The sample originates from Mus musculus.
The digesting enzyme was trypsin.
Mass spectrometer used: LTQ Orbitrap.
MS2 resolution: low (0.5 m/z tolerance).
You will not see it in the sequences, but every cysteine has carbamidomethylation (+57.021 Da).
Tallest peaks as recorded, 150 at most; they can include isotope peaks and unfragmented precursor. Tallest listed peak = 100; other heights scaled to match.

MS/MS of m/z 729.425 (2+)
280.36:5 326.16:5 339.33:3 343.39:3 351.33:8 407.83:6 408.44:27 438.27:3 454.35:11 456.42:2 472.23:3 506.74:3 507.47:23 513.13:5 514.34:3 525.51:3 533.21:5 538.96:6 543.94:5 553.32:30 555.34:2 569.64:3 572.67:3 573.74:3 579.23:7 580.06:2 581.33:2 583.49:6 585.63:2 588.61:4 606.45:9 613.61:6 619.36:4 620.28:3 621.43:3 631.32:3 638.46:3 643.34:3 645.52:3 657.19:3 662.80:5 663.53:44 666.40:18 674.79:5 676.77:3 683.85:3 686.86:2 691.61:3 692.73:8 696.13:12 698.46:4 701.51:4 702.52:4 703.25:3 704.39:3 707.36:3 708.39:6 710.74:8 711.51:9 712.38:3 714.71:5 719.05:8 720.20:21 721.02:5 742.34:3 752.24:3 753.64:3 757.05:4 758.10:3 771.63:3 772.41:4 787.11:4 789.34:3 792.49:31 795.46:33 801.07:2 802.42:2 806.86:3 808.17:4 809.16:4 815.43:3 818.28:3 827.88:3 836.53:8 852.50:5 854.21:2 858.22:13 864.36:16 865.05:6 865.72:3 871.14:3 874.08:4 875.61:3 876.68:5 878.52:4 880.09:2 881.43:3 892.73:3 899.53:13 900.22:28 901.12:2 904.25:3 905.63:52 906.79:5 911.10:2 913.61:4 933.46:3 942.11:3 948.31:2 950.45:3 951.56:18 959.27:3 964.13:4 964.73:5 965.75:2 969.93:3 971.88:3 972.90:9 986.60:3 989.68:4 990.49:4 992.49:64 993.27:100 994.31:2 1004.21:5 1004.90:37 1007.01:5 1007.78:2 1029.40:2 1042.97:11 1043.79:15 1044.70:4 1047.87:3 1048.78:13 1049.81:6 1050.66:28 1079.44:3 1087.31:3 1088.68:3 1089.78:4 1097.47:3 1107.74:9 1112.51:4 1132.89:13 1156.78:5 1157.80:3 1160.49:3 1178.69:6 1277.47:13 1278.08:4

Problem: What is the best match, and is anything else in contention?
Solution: DPLQVLEGVVGAVR[+6.0201]
Probability correct: 98%

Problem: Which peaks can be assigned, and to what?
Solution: y2 (280.36), b3 (326.16), y3 (351.33), y4 (408.44), b4 (454.35), y5 (507.47), b5 (553.32), y6 (606.45), a6 (638.46), y7 (663.53), b6 (666.40), y8 (792.49), b7 (795.46), b8 (852.50), y9 (905.63), y9 isotope (906.79), b9 (951.56), y10 (1004.90), b10 (1050.66), b11 (1107.74), y11 (1132.89), b12 (1178.69)

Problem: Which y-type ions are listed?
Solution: y2, y3, y4, y5, y6, y7, y8, y9, y10 and y11.

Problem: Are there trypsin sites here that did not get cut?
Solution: Missed cleavages: none.

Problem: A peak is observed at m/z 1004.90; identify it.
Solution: m/z: 1004.90 | Ion: y10 | Description: the last 10 residues (VLEGVVGAVR), charge 1+